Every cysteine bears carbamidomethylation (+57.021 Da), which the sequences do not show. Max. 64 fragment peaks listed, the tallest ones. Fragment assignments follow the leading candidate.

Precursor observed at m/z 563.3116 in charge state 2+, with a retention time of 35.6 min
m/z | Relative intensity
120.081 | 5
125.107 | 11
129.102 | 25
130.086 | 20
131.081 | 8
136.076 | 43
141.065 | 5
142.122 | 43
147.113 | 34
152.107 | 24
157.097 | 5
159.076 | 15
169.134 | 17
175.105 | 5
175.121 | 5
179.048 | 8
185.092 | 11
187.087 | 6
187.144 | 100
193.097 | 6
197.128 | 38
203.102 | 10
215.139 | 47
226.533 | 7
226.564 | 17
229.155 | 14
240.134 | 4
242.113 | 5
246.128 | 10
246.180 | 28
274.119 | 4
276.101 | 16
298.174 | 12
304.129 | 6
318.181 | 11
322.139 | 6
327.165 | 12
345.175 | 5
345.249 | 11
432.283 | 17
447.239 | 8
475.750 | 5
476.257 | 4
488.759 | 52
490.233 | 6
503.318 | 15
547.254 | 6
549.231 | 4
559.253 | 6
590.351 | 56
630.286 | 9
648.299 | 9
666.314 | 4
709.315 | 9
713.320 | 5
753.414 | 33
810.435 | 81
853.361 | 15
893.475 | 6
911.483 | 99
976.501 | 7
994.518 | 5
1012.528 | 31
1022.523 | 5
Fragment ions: y1 147.113, y2 246.180, y3 345.249, y4 432.283, y5 503.318, y6 590.351, y7 753.414, y8 810.435, y9 911.483, y10 1012.528, b2 215.139, y1-H2O 129.102, y1-NH3 130.086, y2-NH3 229.155, y9-H2O 893.475, y9-H2O(2+) 447.239, y10-H2O 994.518, b2-H2O 197.128, b3-H2O 298.174, a2 187.144, int. TG-CO 131.081, int. TG-H2O 141.065, int. TG 159.076, int. TT-H2O 185.092, int. TT 203.102, int. TGY-H2O 304.129, int. TGY 322.139, int. SASV 345.175, Imm-Y 136.076
Match: LTTGYSASVVK, 99%
Modifications: none
Elemental formula: C50H84N12O17
Mass error: +0.8 ppm
Explained intensity: 68%
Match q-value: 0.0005
From protein: Hydroxylamine reductase (hcp, A0ABX5QUP9)
Residues whose order the peaks leave open: none

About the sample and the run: The sample comes from Fervidobacterium changbaicum. Digestion: trypsin. Acquisition was done on Orbitrap Exploris 480.